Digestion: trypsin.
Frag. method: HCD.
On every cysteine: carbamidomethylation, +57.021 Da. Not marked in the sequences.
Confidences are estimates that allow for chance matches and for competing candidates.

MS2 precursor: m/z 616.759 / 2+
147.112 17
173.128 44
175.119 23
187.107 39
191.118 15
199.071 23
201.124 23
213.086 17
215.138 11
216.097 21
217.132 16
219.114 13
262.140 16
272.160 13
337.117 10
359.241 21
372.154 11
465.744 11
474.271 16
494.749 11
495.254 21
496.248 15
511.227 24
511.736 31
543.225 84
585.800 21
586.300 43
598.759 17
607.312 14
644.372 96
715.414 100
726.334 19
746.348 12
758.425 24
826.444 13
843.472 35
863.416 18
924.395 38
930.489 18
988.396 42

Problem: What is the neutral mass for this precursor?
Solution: 1231.503 Da = 2 × (m/z − 1.00728).

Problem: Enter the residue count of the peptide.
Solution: Number of residues: 10.

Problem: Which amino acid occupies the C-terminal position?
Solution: It is lysine (K).

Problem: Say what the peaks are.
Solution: 147.112 = y1, 217.132 = a2, 262.140 = y2, 496.248 = y4, 511.227 = y9-CH4SO++, 543.225 = y9++, 726.334 = y6, 924.395 = y8-CH4SO, 988.396 = y8

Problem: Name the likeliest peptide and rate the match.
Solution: FPDM[+15.9949]TEAYDK, high, 99%

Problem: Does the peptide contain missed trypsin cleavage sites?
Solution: Zero missed sites.